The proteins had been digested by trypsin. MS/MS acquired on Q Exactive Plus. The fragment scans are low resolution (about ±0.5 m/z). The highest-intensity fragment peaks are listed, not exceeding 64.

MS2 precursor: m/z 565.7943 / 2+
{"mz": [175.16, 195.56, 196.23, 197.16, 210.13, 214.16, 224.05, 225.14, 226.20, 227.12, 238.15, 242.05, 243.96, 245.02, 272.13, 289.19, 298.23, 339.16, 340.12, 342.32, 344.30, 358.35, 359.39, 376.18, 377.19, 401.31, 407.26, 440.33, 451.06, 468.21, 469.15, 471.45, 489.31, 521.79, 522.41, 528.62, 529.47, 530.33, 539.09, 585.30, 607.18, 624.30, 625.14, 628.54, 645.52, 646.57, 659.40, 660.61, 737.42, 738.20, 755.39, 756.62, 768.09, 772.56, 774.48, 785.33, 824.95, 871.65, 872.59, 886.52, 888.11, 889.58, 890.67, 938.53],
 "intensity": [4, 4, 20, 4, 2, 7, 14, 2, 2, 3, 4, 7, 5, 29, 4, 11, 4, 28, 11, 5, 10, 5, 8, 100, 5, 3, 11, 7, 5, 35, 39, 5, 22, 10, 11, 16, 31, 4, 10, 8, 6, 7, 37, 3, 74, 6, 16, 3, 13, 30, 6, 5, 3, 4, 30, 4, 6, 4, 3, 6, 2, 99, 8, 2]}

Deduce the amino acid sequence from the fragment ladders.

For precursor m/z 565.7943 and charge 2+: neutral mass 1129.574 Da.

From the C-terminus, the y series, with water plus one proton (19.018) as its origin:
y1 175.16: +156.14 = R
y2 289.19: +114.03 = N
y3 376.18: +86.99 = S
y4 489.31: +113.13 = L/I
y? 645.52: +156.21 = maybe R, or G + V; order not shown
y? 774.48: +128.96 = E
y? 889.58: +115.10 = D
Remainder from the last y ion to MH+: 241.00 = maybe K/Q + L/I; order not shown

b series, reading in from the N-terminus, initial value a proton (1.007):
b2 242.05: +241.04 = maybe K/Q + L/I; order not shown
b? 585.30: +343.25 = a gap that this step does not resolve
b? 755.39: +170.09 = maybe A + V, or G + L/I; order not shown
From the end of the b ladder to the whole peptide (MH+, less water): 357.18 = a gap that this step does not resolve

The complement of y 645.52 lies 99.23 from b 585.30: V
The complement of y 489.31 lies 56.98 from b 585.30: G

Together the steps give [gap 241.04]DEVGLSNR, with each open stretch written as its mass. L is written for L/I.

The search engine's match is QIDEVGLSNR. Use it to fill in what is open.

241.04 = QI (calculated 241.143)
Total: 1129.573 Da calculated, 1129.574 Da from the precursor.

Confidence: almost certain, 99%
Interpreted peaks:
ion	m/z
y1	175.16
a2	214.16
b2-H2O	224.05
b2	242.05
y2-NH3	272.13
y2	289.19
b3-H2O	339.16
y3	376.18
y3 M+1	377.19
b4-H2O	468.21
b4-NH3	469.15
y4	489.31
b5	585.30
b6-H2O	624.30
y6	645.52
y6 M+1	646.57
b7-H2O	737.42
b7	755.39
y7	774.48
y8	889.58
y8 M+1	890.67
b9-H2O	938.53